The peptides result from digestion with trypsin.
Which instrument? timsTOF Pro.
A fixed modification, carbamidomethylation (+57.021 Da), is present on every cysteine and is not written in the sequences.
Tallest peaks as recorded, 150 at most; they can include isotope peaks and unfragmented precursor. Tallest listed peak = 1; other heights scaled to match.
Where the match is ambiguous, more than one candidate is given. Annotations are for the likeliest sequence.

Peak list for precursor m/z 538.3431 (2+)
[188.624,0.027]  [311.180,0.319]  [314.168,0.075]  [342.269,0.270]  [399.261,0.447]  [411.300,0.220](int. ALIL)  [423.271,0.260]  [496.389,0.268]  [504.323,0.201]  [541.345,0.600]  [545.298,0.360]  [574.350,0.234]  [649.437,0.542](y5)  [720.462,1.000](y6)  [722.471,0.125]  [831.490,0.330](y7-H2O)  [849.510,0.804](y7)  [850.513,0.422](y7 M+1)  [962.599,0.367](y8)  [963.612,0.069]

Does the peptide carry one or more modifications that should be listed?
The answer is no.

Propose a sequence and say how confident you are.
{"LLEALILYK": "99%"}